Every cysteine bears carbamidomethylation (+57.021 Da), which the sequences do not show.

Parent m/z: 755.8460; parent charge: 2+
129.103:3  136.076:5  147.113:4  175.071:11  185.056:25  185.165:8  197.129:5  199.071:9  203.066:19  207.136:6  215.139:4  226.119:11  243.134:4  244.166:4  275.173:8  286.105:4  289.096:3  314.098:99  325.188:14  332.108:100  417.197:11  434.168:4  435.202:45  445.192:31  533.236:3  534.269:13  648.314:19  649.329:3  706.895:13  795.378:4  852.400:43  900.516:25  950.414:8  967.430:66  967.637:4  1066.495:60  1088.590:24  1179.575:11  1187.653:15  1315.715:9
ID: DSEIVDGFNVCQK
Posterior probability: 99%
Modified residues: only the fixed ones | Calculated mass: 1509.6770 Da | Mass error: +0.3 ppm | Explained intensity: 79% | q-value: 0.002 | Source protein: Gamma-butyrobetaine dioxygenase (BBOX1, O75936) | Protein positions: 228-240 | Neutral mass: 1509.677 Da | Order taken from the database: D1-S2
Assignments:
  129.103 y1-H2O
  147.113 y1
  175.071 a2
  185.056 b2-H2O
  203.066 b2
  215.139 internal-EI-CO
  243.134 internal-EI
  275.173 y2
  289.096 internal-CQ
  314.098 b3-H2O
  332.108 b3
  417.197 a4
  434.168 internal-DGFN
  435.202 y3
  445.192 b4
  534.269 y4
  648.314 y5
  795.378 y6
  852.400 y7
  950.414 y8-NH3
  967.430 y8
  1066.495 y9
  1179.575 y10

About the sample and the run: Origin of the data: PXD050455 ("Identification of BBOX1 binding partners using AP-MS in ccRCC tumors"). The sample was obtained from Homo sapiens. Sample details: material: cell-derived xenograft tumor; extract: HA-agarose immunoprecipitate, tryptic digest. Protease: trypsin. Which instrument and fragmentation? Q Exactive HF and HCD.